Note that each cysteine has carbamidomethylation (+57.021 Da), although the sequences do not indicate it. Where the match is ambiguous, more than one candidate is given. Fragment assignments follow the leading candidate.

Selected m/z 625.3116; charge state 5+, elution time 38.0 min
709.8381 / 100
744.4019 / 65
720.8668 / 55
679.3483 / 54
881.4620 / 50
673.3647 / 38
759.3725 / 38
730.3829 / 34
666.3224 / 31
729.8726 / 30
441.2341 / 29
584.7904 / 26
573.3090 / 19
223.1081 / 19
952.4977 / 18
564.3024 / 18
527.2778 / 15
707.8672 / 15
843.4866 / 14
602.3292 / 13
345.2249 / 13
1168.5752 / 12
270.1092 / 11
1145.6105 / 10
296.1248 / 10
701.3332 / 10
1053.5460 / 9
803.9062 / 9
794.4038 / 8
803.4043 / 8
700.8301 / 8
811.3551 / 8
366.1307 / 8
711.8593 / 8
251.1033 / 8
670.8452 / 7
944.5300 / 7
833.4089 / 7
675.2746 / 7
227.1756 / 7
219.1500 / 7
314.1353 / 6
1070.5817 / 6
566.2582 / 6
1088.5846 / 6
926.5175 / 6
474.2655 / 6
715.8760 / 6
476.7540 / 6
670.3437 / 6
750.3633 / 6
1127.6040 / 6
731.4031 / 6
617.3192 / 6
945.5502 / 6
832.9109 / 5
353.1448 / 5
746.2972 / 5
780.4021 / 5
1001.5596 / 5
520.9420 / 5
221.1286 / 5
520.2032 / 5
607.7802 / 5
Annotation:
345.2249 y3+
474.2655 y4+
602.3292 y5+
673.3647 y6+
744.4019 y7+
881.4620 y8+
441.2341 y8++
952.4977 y9+
476.7540 y9++
1053.5460 y10+
527.2778 y10++
1168.5752 y11+
584.7904 y11++
666.3224 y12++
709.8381 y13++
759.3725 y14++
832.9109 y15++
227.1756 b2+
843.4866 b7+
944.5300 b8+
1001.5596 b9+
1088.5846 b10+
1145.6105 b11+
573.3090 b11++
679.3483 b13++
729.8726 b14++
803.4043 b15++
700.8301 y13-H2O++
750.3633 y14-H2O++
926.5175 b8-H2O+
1070.5817 b10-H2O+
1127.6040 b11-H2O+
564.3024 b11-H2O++
670.3437 b13-H2O++
720.8668 b14-H2O++
794.4038 b15-H2O++
223.1081 internal SY-CO
251.1033 internal SY
270.1092 internal GPD
296.1248 internal PDT-H2O
314.1353 internal PDT
366.1307 internal SYD
670.8452 b13-H2O++ 13C
701.3332 y13-H2O++ 13C
803.9062 b15++ 13C
833.4089 y15++ 13C
Rank 1: LLTHQHLTGSGPDTFVSYDTAHAAQEGLR
Estimated confidence: 0.99
Elemental formula: C136H208N40O45 | Precursor error: -0.0 ppm | Intensity explained: 86% | Cleavages seen: 20 of 28 | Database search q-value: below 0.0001 | Protein match: lipoyl(octanoyl) transferase (FUG_LOCUS55291, A0A4V6J8R2) | Measured neutral mass: 3121.522 Da | Order not fixed by the main ion series: T3-L7, P12-D13, G27-R29

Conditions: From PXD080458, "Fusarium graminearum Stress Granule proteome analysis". Material from Fusarium graminearum was analysed. Peptides were generated by digestion with trypsin. Source instrument: Q Exactive.